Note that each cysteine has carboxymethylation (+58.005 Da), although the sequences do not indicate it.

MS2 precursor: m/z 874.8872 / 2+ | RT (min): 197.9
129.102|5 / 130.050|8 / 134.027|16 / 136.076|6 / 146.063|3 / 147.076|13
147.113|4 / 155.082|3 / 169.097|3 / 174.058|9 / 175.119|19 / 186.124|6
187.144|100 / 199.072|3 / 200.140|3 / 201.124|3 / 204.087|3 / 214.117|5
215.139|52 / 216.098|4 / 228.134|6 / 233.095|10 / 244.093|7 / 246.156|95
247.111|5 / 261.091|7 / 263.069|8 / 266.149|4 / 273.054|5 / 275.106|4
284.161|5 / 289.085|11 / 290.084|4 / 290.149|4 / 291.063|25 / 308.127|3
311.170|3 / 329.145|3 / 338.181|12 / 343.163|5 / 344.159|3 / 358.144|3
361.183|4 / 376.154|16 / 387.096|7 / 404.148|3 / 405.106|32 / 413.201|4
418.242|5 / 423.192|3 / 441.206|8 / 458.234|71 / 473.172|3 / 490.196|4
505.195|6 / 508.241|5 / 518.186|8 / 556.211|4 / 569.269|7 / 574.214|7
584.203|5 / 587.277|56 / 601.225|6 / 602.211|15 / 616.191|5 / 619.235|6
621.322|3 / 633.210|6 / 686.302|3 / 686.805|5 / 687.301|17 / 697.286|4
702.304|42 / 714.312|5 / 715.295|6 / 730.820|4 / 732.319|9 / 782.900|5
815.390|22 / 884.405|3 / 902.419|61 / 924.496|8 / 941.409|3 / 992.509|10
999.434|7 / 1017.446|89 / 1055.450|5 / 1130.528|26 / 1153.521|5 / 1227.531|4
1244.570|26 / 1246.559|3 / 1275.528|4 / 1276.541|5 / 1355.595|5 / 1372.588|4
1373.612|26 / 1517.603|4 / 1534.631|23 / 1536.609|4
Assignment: TLCENLDSLDEPDAR
Conf.: 0.99
PTMs: only the fixed ones | Formula: C70H113N19O31S | Monoisotopic mass: 1747.7571 Da | Precursor mass error: +1.6 ppm | Share of listed intensity explained: 75% | Neutral mass: 1747.760 Da | Order taken from the database: T1-L2
Peaks accounted for:
a2+ 187.144
y2+ 246.156
y9+ 1017.446
y4+ 458.234
y8+ 902.419
y5+ 587.277
b2+ 215.139
y6+ 702.304
int(CEN) 405.106
y10+ 1130.528
y11+ 1244.570
y12+ 1373.612
int(CE) 291.063
y13+ 1534.631
y7+ 815.390
y1+ 175.119
b3+ 376.154
b5-NH3+ 602.211
b6+ 732.319
int(CE-CO) 263.069
y4-NH3+ 441.206
int(CEN-H2O) 387.096
y5-H2O+ 569.269
y9-H2O+ 999.434
int(EN) 244.093
b6-NH3+ 715.295
b4+ 505.195
b5-H2O+ 601.225
int(NL) 228.134
b5+ 619.235
int(CE-H2O) 273.054
y12-H2O+ 1355.595
b6-H2O+ 714.312
int(NLD) 343.163
int(LC-CO) 247.111
int(LC) 275.106
y3+ 361.183
int(EN-CO) 216.098
y13-NH3+ 1517.603
int(SL) 201.124
b3-H2O+ 358.144
int(NL-CO) 200.140
int(LCE) 404.148
y3-NH3+ 344.159
y8-H2O+ 884.405

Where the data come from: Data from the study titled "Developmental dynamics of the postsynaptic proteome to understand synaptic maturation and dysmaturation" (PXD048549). The study's record names Callithrix jacchus and Mus musculus. The sample: health: normal; time: adult; extract: postsynaptic density fraction. Digestion of the proteins employed trypsin. MS2 spectra: HCD, acquired on Q Exactive HF-X.